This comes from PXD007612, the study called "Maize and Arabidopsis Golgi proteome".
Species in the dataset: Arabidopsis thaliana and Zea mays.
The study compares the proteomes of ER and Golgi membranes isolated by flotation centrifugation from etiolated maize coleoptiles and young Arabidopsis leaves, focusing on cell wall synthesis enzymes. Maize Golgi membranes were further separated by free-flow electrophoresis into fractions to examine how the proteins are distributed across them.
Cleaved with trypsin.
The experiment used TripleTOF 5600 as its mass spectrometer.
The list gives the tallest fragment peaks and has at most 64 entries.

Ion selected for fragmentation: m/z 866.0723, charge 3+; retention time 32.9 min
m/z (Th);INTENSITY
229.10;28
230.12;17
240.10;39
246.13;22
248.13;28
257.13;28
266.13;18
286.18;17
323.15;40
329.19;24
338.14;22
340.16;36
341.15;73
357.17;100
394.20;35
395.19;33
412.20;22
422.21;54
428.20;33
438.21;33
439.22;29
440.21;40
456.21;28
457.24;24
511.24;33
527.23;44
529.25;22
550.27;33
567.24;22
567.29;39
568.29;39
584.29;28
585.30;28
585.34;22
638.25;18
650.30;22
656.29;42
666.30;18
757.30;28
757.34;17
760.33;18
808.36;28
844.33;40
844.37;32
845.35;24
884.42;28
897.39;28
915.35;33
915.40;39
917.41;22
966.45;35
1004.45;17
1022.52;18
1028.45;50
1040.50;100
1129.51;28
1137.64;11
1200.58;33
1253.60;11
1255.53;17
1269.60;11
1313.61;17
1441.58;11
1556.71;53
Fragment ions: y3 +QQH at 412.20, y4 +D at 527.23, y5 +E at 656.29, y6 +T at 757.30, y7 +S at 844.33, y8 +A at 915.40, y9 +L at 1028.45, y10 +T at 1129.51, y11 +A at 1200.58, y14 +PMQ at 1556.71, b2 +QQ at 257.13, b4 +TV at 457.24, b5 +Q at 585.30, b9 at 1040.50, y5-H2O at 638.25, y8-H2O at 897.39, y13-H2O at 1441.58, y16-H2O++ at 884.42, b2-NH3 at 240.10, b3-H2O at 340.16, b3-NH3 at 341.15, b4-H2O at 439.22, b4-NH3 at 440.21, b5-H2O at 567.29, b5-NH3 at 568.29, b9-H2O at 1022.52, int PM at 229.10, int QPM at 357.17, int PMQA at 428.20, int QPET at 456.21, int PMQAT at 529.25
Candidate sequences:
  QQTVQPETQPMQATLASTEDQQH (99%)
Modified residues: none
Formula: C106H170N32O42S
Monoisotopic mass: 2595.1871 Da
Precursor error: +3.1 ppm
Share of listed intensity explained: 59%
Bonds covered: 13 of 22
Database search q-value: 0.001
Observed mass: 2595.195 Da
Residues the ladder does not order: T3-V4, P6-Q9, P10-Q12, Q21-H23